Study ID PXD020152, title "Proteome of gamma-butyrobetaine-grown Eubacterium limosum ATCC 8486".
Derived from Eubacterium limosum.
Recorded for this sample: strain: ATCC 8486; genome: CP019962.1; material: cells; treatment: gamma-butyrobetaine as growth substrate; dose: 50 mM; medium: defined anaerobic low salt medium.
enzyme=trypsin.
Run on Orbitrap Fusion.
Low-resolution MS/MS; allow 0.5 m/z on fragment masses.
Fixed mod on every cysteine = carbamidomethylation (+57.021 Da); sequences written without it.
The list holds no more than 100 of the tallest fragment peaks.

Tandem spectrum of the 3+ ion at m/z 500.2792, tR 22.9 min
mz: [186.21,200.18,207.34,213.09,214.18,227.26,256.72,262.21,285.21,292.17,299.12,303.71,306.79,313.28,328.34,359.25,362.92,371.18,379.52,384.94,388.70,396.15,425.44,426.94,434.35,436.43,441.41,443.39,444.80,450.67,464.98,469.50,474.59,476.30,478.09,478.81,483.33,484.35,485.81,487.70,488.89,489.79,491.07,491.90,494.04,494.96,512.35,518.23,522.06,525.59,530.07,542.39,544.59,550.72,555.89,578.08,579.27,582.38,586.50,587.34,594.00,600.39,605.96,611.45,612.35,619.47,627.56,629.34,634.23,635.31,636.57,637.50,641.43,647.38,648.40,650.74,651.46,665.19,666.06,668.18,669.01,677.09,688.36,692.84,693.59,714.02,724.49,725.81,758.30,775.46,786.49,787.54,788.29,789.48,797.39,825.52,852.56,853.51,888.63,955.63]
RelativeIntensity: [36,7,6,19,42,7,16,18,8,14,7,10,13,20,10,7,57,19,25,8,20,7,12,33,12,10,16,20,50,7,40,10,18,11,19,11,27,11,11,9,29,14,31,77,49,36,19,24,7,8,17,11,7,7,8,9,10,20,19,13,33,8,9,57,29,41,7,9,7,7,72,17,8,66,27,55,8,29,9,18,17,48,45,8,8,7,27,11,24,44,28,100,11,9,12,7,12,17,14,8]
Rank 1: KAQIAVLQEQQDK (99%)
Molecular formula: C64H111N19O22
Theoretical neutral mass: 1497.8151 Da
Precursor mass error: +0.4 ppm
Matched intensity: 35%
Residues the ladder does not order: K1-A2
Peak annotations:
200.18: b_2
256.72: b_5²⁺
262.21: y_2
328.34: b_3
362.92: b_7²⁺
426.94: b_8²⁺
441.41: b_4
444.80: y_7²⁺
512.35: b_5
518.23: y_4
530.07: y_9²⁺
586.50: y_10²⁺
611.45: b_6
612.35: b_6 isotope
619.47: b_11²⁺
629.34: y_5-H2O
641.43: y_11-H2O²⁺
647.38: y_5
648.40: y_5 isotope
650.74: y_11²⁺
677.09: b_12²⁺
724.49: b_7
775.46: y_6
852.56: b_8
888.63: y_7